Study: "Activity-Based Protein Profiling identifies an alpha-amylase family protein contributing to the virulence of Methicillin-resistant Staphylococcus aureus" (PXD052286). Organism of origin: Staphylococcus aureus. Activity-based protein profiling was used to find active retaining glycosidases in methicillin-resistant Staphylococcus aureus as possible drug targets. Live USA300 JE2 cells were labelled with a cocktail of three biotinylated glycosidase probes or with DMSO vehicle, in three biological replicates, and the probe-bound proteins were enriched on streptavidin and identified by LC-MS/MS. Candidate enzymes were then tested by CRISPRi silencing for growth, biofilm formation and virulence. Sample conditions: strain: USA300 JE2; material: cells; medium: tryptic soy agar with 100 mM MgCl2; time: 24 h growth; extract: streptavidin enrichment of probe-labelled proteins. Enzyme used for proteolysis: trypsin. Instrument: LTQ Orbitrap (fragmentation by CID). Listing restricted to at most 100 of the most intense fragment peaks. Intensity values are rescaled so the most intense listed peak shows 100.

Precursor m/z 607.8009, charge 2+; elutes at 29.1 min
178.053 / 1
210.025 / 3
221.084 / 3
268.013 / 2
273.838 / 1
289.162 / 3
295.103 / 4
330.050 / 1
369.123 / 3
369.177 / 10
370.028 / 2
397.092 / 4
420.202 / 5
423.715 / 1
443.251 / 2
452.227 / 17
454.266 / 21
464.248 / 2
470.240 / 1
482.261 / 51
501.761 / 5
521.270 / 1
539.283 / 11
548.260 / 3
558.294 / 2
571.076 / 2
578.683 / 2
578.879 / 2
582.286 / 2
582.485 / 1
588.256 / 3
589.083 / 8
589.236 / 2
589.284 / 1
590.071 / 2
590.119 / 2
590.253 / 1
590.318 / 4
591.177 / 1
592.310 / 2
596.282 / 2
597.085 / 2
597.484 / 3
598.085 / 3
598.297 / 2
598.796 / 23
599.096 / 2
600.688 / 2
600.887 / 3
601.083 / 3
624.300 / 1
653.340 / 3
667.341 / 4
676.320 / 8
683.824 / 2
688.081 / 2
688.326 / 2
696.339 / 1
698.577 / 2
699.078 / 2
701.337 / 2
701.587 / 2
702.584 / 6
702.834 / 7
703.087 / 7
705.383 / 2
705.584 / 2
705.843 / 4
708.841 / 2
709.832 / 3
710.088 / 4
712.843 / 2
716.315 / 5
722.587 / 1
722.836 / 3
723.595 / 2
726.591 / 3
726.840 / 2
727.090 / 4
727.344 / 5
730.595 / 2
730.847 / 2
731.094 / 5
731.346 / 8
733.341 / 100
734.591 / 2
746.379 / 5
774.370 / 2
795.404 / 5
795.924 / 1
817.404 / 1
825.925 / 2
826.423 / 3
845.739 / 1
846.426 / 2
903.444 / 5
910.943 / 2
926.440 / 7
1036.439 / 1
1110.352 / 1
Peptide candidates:
- [Gln->pyro-Glu]-QTVGIGAGQMNR - 0.99
Chemical formula: C49H83N17O17S
Share of listed intensity explained: 59%
From protein: Bifunctional purine biosynthesis protein PurH (purH, P67543)
Position in protein: 405-416
Precursor neutral mass: 1213.587 Da
Fragment ions: 733.34 is y7, 482.26 is b5, 598.80 is parent-H2O^2+, 454.27 is a5, 452.23 is y9^2+, 539.28 is b6, 369.18 is b4, 676.32 is y6, 926.44 is b10, 716.32 is y7-NH3, 903.44 is y9, 420.20 is y3, 501.76 is y10^2+, 795.40 is b9, 667.34 is b8, 588.26 is y5-NH3, 289.16 is y2, 548.26 is y4, 846.43 is y8, 464.25 is b5-H2O, 592.31 is b7-H2O, 423.72 is y8^2+, 521.27 is b6-H2O